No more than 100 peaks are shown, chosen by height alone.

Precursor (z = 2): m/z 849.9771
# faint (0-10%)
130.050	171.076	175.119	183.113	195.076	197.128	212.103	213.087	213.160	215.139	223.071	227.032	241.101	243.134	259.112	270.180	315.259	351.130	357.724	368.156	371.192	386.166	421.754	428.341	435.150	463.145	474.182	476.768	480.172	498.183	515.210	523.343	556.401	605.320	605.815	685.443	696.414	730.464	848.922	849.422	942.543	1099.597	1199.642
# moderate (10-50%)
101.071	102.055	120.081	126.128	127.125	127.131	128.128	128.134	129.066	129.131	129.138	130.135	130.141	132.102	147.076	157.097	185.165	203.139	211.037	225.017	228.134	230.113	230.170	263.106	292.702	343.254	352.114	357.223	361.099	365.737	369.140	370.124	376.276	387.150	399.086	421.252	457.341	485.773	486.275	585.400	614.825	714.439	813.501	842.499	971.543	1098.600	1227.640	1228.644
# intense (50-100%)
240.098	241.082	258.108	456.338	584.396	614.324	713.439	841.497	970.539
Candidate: (+229.16)-LIQEQEQELVGAL 0.99
Modified residues: a TMT 6/10/11-plex tag on the N-terminus
Chemical formula: C72[13C]4H128N17[15N]O25
Mass error: -0.4 ppm
Intensity explained: 55%
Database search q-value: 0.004
Protein: Aldehyde dehydrogenase, dimeric NADP-preferring (ALDH3A1, P30838)
Location: 36-48
Taxon: Homo sapiens
Precursor neutral mass: 1697.940 Da
Peptide ends: one end was not made by the enzyme
Stretches of unproven order: L9-G11
Assignments: immonium Q = 101.071, immonium E = 102.055, tag reporter = 126.128, tag reporter = 127.125, tag reporter = 127.131, tag reporter = 128.128, tag reporter = 128.134, tag reporter = 129.131, tag reporter = 129.138, tag reporter = 130.135, tag reporter = 130.141, y(1) = 132.102, y(2) = 203.139, int VGA = 228.134, tag ion = 230.170, int LVG = 270.180, a(1) = 315.259, b(1) = 343.254, int QEQ-H2O = 368.156, int EQE-H2O = 369.140, int IQE = 371.192, int QEQ = 386.166, int EQE = 387.150, a(2) = 428.341, b(2) = 456.338, b(2) 13C = 457.341, int QEQE = 515.210, a(3) = 556.401, b(3) = 584.396, b(3) 13C = 585.400, a(4) = 685.443, b(4)-NH3 = 696.414, b(4) = 713.439, b(4) 13C = 714.439, a(5) = 813.501, b(5) = 841.497, b(5) 13C = 842.499, a(6) = 942.543, b(6) = 970.539, b(6) 13C = 971.543, b(7) = 1098.600, b(7) 13C = 1099.597, a(8) = 1199.642, b(8) = 1227.640, b(8) 13C = 1228.644

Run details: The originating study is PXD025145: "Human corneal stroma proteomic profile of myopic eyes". The sample comes from Homo sapiens. The sample: run type: fraction series; material: corneal stroma tissue (surgical lenticule); clinical group: myopia; tmt channels: low myopia (3 pools) and high myopia (3 pools); fraction: fraction 2. The digest was prepared with trypsin. Mass spectrometer: Q Exactive. Fragmentation method: HCD.